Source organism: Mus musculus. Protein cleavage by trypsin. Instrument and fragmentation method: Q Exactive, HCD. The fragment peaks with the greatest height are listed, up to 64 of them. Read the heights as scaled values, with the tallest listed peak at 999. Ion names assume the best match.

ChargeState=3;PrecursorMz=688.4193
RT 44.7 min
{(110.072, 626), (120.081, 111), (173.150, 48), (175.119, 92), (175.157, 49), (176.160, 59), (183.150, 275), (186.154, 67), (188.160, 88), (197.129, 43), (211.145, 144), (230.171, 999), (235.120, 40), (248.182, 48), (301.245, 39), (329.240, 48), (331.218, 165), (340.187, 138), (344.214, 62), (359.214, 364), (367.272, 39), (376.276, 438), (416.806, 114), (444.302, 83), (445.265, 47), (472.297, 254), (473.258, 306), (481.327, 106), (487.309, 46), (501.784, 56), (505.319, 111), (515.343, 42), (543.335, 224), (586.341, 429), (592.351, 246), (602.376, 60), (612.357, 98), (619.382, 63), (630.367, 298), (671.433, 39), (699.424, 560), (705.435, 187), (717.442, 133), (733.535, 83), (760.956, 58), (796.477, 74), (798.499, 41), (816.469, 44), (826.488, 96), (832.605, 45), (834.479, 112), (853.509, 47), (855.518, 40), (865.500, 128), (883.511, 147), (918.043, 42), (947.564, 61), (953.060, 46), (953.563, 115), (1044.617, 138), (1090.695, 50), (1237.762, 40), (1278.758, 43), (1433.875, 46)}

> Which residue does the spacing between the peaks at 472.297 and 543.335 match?
A difference of 71.038 is observed; it matches alanine (A), residue mass 71.037.

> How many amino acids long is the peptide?
It has 12 residues.

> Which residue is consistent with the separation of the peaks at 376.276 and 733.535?
The gap equals 357.259 and corresponds to lysine (K) with a TMT 6/10/11-plex tag, which has a residue mass of 357.258.

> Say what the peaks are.
y(1) = 376.276, y(2) = 733.535, y(2) 2+ = 367.272, y(3) = 832.605, y(3) 2+ = 416.806, y(4) 2+ = 481.327, y(5) = 1090.695, y(6) = 1237.762, y(6) 2+ = 619.382, y(8) = 1433.875, y(8) 2+ = 717.442, y(9) 2+ = 760.956, y(10) 2+ = 796.477, b(1) = 359.214, b(2) = 472.297, b(3) = 543.335, b(4) = 630.367, b(6) = 826.488, b(4)-H2O = 612.357, a(1) = 331.218, a(2) = 444.302, a(3) = 515.343, a(4) = 602.376, a(6) = 798.499, immonium F = 120.081, whole tag = 230.171

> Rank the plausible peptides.
(+229.16)-ELASPVFEEVK(+229.16)K(+229.16)
Posterior probability: 99%

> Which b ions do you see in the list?
b1, b2, b3, b4 and b6.

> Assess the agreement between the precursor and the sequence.
Theoretical m/z = 688.4167, thus error = +3.8 ppm.

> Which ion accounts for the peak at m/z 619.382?
Peak m/z 619.382 -> y(6) 2+: the last 6 residues (FEEVKK), charge 2+.